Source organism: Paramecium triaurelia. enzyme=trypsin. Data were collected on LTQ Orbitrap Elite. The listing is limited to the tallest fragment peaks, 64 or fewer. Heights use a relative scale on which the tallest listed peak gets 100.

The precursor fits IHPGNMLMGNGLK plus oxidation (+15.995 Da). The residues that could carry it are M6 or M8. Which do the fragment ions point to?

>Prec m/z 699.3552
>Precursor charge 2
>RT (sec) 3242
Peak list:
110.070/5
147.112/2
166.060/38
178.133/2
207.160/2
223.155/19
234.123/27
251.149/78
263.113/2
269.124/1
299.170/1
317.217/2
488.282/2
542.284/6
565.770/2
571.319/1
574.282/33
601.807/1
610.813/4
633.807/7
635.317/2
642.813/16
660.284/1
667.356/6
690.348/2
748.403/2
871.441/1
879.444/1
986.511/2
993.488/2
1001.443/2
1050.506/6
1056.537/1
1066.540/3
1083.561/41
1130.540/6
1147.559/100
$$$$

The peptide is IHPGNMLM[+15.9949]GNGLK, with the modification on M8. When tested against y6 at 635.317 and y7 at 748.403, the placement at M8 holds and the placement at M6 does not.

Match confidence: almost certain
Marked peaks: 110.070 [H immonium]; 147.112 [y1]; 223.155 [a2]; 251.149 [b2]; 269.124 [internal PGN]; 317.217 [y3]; 488.282 [y5]; 542.284 [y11-CH4SO++]; 565.770 [y11-NH3++]; 571.319 [y6-CH4SO]; 574.282 [y11++]; 610.813 [y12-CH4SO++]; 635.317 [y6]; 642.813 [y12++]; 660.284 [internal PGNMLM[+15.9949]]; 667.356 [precursor-CH4SO++]; 690.348 [precursor-H2O++]; 748.403 [y7]; 879.444 [y8]; 986.511 [y10-CH4SO]; 993.488 [y9]; 1050.506 [y10]; 1083.561 [y11-CH4SO]; 1130.540 [y11-NH3]; 1147.559 [y11]